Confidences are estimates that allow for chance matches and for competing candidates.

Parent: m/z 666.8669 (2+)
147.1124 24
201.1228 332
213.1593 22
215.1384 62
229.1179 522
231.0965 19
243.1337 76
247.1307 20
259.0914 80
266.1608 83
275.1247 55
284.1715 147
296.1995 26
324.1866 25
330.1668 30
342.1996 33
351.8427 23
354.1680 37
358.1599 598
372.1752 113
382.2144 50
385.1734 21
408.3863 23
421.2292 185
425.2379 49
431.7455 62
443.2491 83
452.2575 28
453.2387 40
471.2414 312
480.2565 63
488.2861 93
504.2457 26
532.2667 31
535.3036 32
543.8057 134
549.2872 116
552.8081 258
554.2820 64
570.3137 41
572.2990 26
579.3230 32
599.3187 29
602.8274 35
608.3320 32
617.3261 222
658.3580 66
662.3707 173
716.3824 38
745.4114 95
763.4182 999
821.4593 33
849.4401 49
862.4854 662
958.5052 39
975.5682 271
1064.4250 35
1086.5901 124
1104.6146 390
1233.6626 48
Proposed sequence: VEELVTLQHHK
Assignment confidence: near certain, 99%
PTMs: none
Chemical formula: C59H97N17O18
Calculated monoisotopic mass: 1331.7197 Da
Error: -0.4 ppm
Bonds covered: 10 of 10
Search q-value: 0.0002
Species: Arabidopsis thaliana
Residues whose order the peaks leave open: none
Peak labels: 147.1124 = y1 | 284.1715 = y2 | 421.2292 = y3 | 549.2872 = y4 | 662.3707 = y5 | 763.4182 = y6 | 382.2144 = y6^2 | 862.4854 = y7 | 431.7455 = y7^2 | 975.5682 = y8 | 488.2861 = y8^2 | 1104.6146 = y9 | 552.8081 = y9^2 | 1233.6626 = y10 | 617.3261 = y10^2 | 229.1179 = b2 | 358.1599 = b3 | 471.2414 = b4 | 570.3137 = b5 | 266.1608 = y2-H2O | 532.2667 = y4-NH3 | 745.4114 = y6-H2O | 1086.5901 = y9-H2O | 543.8057 = y9-H2O^2 | 608.3320 = y10-H2O^2 | 453.2387 = b4-H2O | 201.1228 = a2 | 330.1668 = a3 | 443.2491 = a4 | 658.3580 = precursor-NH3^2 | 213.1593 = internal-LV | 215.1384 = internal-TL | 231.0965 = internal-EE-CO | 243.1337 = internal-EL | 247.1307 = internal-HH-CO | 259.0914 = internal-EE | 275.1247 = internal-HH | 342.1996 = internal-ELV | 372.1752 = internal-EEL | 480.2565 = internal-TLQH

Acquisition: Sample: Arabidopsis thaliana. Sample conditions: material: cell suspension culture; extract: GSrhino affinity purification, on-bead digest. Proteins were proteolysed with trypsin. The peptides were measured on Q Exactive.